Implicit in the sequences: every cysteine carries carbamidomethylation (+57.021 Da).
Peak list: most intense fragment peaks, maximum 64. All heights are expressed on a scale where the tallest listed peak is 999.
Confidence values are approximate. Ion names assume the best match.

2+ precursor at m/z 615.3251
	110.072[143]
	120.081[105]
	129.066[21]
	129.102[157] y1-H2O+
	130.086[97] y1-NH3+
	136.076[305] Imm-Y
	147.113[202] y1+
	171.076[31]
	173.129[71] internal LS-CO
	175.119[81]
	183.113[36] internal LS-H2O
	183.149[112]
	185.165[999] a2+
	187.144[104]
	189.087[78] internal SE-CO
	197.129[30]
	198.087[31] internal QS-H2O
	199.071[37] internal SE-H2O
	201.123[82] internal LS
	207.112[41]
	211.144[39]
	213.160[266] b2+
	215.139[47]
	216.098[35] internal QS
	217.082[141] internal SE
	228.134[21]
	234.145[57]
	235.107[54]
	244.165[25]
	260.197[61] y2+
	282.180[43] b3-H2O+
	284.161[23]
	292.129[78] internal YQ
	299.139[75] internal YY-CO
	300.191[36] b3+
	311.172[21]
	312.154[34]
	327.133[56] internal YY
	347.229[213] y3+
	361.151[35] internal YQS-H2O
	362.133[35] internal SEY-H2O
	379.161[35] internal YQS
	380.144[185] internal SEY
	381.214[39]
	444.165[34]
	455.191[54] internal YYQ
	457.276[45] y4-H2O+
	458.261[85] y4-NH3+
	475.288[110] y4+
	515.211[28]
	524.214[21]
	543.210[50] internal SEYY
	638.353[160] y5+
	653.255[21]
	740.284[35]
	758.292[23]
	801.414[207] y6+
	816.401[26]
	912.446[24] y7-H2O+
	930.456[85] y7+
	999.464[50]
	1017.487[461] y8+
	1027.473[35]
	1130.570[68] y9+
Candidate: VLSEYYQSLK
Estimated probability: 99%
Could also be: none close
PTMs: none
Molecular formula: C57H88N12O18
Monoisotopic mass: 1228.6340 Da
Error: +1.4 ppm
Explained intensity: 78%
Neutral mass: 1228.636 Da
Order not shown by the fragments: none

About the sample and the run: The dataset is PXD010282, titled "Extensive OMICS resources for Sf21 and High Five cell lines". Organisms in this study: Spodoptera frugiperda and Trichoplusia ni. Sample conditions: strain: Sf21; material: cells; extract: tryptic peptides, high pH reversed-phase prefractionated; method: MaxQuant Andromeda peak list, HCD FTMS. The proteins underwent trypsin digestion. The software merged each recognised isotope cluster into one peak at charge 1.